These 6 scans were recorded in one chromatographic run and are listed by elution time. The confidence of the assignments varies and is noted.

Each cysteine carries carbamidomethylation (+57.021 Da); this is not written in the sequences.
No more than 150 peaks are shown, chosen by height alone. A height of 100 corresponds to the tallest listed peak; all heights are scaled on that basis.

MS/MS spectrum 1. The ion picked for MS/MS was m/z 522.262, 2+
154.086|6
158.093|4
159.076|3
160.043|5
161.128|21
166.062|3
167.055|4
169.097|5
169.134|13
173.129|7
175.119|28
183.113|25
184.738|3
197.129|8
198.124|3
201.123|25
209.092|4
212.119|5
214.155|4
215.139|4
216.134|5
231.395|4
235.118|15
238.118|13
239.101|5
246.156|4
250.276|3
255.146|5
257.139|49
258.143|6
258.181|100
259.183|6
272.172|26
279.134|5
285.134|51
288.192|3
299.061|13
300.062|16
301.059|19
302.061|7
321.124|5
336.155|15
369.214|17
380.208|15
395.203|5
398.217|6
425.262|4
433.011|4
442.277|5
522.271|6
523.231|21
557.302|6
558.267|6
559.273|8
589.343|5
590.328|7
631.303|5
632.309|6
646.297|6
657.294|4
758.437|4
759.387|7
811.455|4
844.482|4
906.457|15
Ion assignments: nothing assigned
Peptide matches: unknown

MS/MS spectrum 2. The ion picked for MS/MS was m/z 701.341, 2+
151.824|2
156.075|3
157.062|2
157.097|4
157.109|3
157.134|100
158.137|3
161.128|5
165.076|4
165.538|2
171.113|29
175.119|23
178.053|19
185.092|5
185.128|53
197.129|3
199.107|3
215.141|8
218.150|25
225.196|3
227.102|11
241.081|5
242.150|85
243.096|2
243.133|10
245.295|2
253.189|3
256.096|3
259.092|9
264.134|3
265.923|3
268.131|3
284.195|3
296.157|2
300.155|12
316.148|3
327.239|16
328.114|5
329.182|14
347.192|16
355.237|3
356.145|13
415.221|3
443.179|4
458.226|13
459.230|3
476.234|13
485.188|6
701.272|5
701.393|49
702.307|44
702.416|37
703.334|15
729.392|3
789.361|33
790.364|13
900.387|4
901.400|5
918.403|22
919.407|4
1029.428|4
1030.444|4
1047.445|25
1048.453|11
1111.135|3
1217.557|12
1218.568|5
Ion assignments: nothing assigned
Peptide matches: unassigned

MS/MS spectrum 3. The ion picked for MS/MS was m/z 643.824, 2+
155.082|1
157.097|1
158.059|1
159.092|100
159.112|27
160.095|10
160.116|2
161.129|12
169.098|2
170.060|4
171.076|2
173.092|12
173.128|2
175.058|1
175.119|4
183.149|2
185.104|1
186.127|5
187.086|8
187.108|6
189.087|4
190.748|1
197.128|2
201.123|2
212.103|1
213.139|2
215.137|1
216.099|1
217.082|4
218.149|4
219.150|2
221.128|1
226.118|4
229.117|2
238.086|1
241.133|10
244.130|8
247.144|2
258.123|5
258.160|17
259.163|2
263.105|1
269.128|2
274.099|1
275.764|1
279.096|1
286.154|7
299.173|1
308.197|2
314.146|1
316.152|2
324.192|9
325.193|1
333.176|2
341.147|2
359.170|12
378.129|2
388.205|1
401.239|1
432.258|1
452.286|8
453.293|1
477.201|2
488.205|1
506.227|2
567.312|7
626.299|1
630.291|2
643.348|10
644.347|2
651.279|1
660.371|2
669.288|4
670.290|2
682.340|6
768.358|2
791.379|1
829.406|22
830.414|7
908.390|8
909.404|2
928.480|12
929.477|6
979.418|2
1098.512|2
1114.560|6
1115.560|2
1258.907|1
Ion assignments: nothing assigned
Peptide matches: unidentified

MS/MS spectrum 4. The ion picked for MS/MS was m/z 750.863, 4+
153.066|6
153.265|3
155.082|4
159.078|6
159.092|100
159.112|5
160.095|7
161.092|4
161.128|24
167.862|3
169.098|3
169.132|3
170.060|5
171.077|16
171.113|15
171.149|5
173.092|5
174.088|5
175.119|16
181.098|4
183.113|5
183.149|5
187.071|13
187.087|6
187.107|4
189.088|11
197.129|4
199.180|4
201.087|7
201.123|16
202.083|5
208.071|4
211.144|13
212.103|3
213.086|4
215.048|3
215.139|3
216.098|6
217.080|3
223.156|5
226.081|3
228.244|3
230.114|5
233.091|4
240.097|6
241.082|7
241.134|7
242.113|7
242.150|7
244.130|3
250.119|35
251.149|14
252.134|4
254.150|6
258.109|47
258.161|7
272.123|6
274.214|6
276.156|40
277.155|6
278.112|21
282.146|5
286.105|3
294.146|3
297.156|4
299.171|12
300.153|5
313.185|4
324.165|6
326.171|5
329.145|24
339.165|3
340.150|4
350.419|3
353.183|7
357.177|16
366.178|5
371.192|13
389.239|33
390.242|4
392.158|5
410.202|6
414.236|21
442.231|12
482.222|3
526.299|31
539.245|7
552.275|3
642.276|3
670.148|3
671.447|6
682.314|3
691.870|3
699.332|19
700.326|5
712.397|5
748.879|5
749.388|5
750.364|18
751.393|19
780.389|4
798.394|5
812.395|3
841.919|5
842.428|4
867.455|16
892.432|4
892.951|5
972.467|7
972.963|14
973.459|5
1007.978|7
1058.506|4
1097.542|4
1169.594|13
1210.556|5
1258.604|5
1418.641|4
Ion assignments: nothing assigned
Peptide matches: none found

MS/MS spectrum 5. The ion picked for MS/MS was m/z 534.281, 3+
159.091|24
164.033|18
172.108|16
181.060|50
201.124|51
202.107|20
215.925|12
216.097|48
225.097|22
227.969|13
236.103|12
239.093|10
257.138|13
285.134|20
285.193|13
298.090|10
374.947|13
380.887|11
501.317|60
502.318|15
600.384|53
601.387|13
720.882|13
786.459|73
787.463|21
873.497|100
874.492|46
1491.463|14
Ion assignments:
  501.317 y4
  600.384 y5 +V
  786.459 y6 +W
  873.497 y7 +S
  216.097 b2 +SQ
  172.108 y1-NH3
  285.193 y2-NH3
  225.097 HS internal
  257.138 FH-CO internal
  285.134 FH internal
  159.091 imm(W)
  502.318 y4 isotope
  601.387 y5 isotope
  787.463 y6 isotope
Peptide matches:
#1 SQDLFHSWVAQLR(me) (40%)

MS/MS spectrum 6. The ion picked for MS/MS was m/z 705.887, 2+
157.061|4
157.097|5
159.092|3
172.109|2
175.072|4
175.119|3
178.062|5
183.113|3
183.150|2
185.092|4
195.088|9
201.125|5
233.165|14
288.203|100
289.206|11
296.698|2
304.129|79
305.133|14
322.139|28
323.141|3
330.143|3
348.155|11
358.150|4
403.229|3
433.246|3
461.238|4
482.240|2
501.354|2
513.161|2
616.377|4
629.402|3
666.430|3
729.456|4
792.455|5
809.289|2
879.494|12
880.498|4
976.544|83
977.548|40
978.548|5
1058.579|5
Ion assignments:
  288.203 y2 +VR(me)
  403.229 y3 +D
  629.402 y5 +II
  792.455 y6 +Y
  879.494 y7 +S
  976.544 y8 +P
  175.072 b2 +SS
  322.139 b3 +F
  172.109 y1-NH3
  157.061 b2-H2O
  304.129 b3-H2O
  157.097 PS-CO internal
  185.092 PS internal
  330.143 PSY-H2O internal
  348.155 PSY internal
  461.238 LPSY internal
  289.206 y2 isotope
  305.133 b3-H2O isotope
  323.141 b3 isotope
  880.498 y7 isotope
  977.548 y8 isotope
  978.548 y8 2nd isotope
Peptide matches:
#1 SSFLPSYIIDVR(me) (80%)

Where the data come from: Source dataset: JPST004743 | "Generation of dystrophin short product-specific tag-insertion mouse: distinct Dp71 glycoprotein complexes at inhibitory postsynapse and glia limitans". The sample material stems from Mus musculus. Anti-HA immunoprecipitation of Dp71 complexes from adult mouse brain tissue; LC-MS/MS on a Q Exactive. Proteolytic enzyme: trypsin. Spectra were acquired by HCD fragmentation; the instrument was Q Exactive.